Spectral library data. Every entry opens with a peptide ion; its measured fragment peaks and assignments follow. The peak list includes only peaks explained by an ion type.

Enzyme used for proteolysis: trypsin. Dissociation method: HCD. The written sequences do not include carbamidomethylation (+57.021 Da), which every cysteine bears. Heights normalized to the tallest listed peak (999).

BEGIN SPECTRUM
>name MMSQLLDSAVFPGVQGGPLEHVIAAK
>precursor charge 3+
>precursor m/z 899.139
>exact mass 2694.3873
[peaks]
MZ 101.071 INT 374 Imm-Q
MZ 102.055 INT 125 Imm-E
MZ 104.053 INT 302 Imm-M
MZ 120.081 INT 786 Imm-F
MZ 129.103 INT 335 y1-H2O
MZ 130.087 INT 186 y1-NH3
MZ 147.113 INT 379 y1
MZ 155.082 INT 268 PG internal
MZ 159.077 INT 149 SA internal
MZ 171.113 INT 201 AV internal
MZ 183.150 INT 184 PL-CO internal
MZ 185.129 INT 147 IA internal
MZ 199.179 INT 143 LL-CO internal
MZ 201.123 INT 257 y2-NH3
MZ 211.144 INT 177 PL internal
MZ 216.098 INT 601 SQ internal
MZ 218.150 INT 270 y2
MZ 227.175 INT 190 LL internal
MZ 228.135 INT 130 VQ internal
MZ 229.118 INT 159 LD internal
MZ 235.091 INT 340 a2
MZ 254.149 INT 262 PGV internal
MZ 258.145 INT 228 SAV internal
MZ 263.087 INT 412 b2
MZ 274.102 INT 171 DSA internal
MZ 289.186 INT 285 y3
MZ 329.182 INT 343 SQL internal
MZ 347.137 INT 171 MSQ internal
MZ 350.121 INT 127 b3
MZ 373.171 INT 255 DSAV internal
MZ 382.208 INT 219 PGVQ internal
MZ 402.272 INT 181 y4
MZ 460.162 INT 119 b4-H2O
MZ 591.267 INT 216 b5
MZ 638.395 INT 118 y6
MZ 736.914 INT 999 y15++
MZ 810.455 INT 315 y16++
MZ 977.596 INT 145 y9
MZ 1034.588 INT 156 y10
MZ 1091.611 INT 497 y11
MZ 1202.647 INT 134 y12-NH3
MZ 1219.677 INT 236 y12
MZ 1375.767 INT 142 y14
MZ 1472.825 INT 673 y15
MZ 1619.871 INT 189 y16
END SPECTRUM
Confidence: 99%

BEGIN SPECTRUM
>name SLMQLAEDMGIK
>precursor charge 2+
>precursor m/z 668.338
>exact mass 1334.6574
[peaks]
MZ 101.072 INT 139 Imm-Q
MZ 102.056 INT 175 Imm-E
MZ 104.053 INT 390 Imm-M
MZ 129.102 INT 209 y1-H2O
MZ 130.087 INT 114 y1-NH3
MZ 147.113 INT 300 y1
MZ 173.129 INT 999 a2
MZ 201.124 INT 661 b2
MZ 317.219 INT 108 y3
MZ 373.192 INT 70 LMQ internal
MZ 448.256 INT 165 y4
MZ 563.290 INT 92 y5
MZ 692.329 INT 122 y6
MZ 763.367 INT 368 y7
MZ 876.455 INT 326 y8
MZ 987.483 INT 150 y9-NH3
MZ 1004.505 INT 135 y9
MZ 1135.541 INT 154 y10
END SPECTRUM
Confidence: 99%

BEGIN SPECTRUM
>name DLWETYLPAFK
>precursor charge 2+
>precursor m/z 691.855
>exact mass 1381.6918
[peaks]
MZ 102.056 INT 65 Imm-E
MZ 120.081 INT 556 Imm-F
MZ 129.103 INT 195 y1-H2O
MZ 130.087 INT 80 y1-NH3
MZ 136.076 INT 637 Imm-Y
MZ 141.102 INT 64 PA-CO internal
MZ 147.113 INT 195 y1
MZ 159.092 INT 999 Imm-W
MZ 169.097 INT 101 PA internal
MZ 183.149 INT 98 LP-CO internal
MZ 201.124 INT 520 a2
MZ 211.144 INT 66 LP internal
MZ 229.119 INT 124 b2
MZ 277.156 INT 65 y2-NH3
MZ 294.182 INT 121 y2
MZ 316.128 INT 70 WE internal
MZ 316.167 INT 71 PAF internal
MZ 462.271 INT 572 y4
MZ 575.353 INT 68 y5
MZ 738.424 INT 102 y6
MZ 839.462 INT 203 y7
MZ 950.491 INT 65 y8-H2O
MZ 968.509 INT 191 y8
END SPECTRUM
Confidence: 99%